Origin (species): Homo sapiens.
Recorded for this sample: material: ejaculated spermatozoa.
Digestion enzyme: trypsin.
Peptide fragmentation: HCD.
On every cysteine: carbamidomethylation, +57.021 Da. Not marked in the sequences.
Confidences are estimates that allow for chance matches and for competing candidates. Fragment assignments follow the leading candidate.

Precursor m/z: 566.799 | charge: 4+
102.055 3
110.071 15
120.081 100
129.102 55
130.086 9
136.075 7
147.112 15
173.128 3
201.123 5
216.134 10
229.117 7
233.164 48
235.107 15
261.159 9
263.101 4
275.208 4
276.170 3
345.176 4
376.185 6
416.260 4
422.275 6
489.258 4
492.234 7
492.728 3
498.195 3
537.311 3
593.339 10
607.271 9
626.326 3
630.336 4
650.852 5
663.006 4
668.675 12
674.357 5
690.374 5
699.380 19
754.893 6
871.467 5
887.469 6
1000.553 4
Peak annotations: 147.11 [y1 +K]; 275.21 [y2 +K]; 422.28 [y3 +F]; 674.36 [y5 +HD]; 887.47 [y7 +NV]; 1000.55 [y8 +I]; 593.34 [y10++ +GK]; 650.85 [y11++ +N(deam)]; 699.38 [y12++ +P]; 871.47 [y15++ +SKE]; 630.34 [y16+++ +F]; 668.68 [y17+++ +D]; 261.16 [b2 +FL]; 376.19 [b3 +D]; 129.10 [y1-H2O]; 130.09 [y1-NH3]; 690.37 [y12-H2O++]; 754.89 [y13-H2O++]; 233.16 [a2]; 201.12 [LD-CO internal]; 216.13 [SK internal]; 229.12 [LD internal]; 235.11 [FS internal]; 263.10 [DF internal]; 276.17 [FK internal]; 345.18 [SKE internal]; 102.06 [immonium E]; 110.07 [immonium H]; 120.08 [immonium F]
Peptide call: FLDFSKEPN(deam)GKINVHDFKK
How sure: almost certain, 99%
Close rivals: none
PTMs: deamidation on N9 | Bond coverage: 12 of 18 | Protein: EF-hand calcium-binding domain-containing protein 6 (EFCAB6, Q5THR3) | Neutral mass: 2263.167 Da